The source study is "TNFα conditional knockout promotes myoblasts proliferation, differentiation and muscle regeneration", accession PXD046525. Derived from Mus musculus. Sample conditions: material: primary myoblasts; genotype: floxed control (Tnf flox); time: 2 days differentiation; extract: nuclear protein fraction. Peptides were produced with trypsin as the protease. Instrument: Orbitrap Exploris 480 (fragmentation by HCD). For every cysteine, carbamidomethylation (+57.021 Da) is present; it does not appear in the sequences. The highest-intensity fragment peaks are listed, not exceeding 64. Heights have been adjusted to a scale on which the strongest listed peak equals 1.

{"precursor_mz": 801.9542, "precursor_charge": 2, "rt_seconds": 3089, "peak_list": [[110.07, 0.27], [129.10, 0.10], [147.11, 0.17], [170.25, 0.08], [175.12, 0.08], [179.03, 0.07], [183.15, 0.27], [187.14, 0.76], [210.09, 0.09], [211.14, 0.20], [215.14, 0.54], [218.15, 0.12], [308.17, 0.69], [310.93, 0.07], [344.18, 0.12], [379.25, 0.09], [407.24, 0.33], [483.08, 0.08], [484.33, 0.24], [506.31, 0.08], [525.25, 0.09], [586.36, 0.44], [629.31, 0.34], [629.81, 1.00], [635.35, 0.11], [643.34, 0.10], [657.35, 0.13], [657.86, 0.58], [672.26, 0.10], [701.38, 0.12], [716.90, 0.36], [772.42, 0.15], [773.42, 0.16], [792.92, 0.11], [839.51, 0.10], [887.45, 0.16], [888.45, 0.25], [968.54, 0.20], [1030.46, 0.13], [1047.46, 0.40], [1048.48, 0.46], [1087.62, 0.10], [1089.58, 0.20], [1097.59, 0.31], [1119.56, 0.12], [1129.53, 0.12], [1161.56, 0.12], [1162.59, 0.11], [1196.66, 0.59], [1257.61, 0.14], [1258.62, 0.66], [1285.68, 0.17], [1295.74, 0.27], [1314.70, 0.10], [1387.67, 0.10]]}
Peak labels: 110.07 Imm-H | 175.12 y1 | 308.17 b3 | 379.25 a4 | 407.24 b4 | 484.33 y4 | 506.31 b5 | 635.35 b6 | 716.90 y12²⁺ | 839.51 y7 | 968.54 y8 | 1097.59 y9 | 1119.56 b10 | 1196.66 y10 | 1295.74 y11
Plausible peptides: {"GIHVVEEQNLPLVR": "99%"}
PTMs: none; Calculated monoisotopic mass: 1601.8889 Da; Error: +3.1 ppm; Intensity explained: 29%; Bond coverage: 8 of 13
Apparently also in the isolation window: TLEPICDADPSALAK (2+), giving 147.11 y1 | 215.14 b2 | 218.15 y2 | 344.18 b3 | 586.36 y6 | 701.38 y7 | 772.42 y8 | 887.45 y9 | 1257.61 y12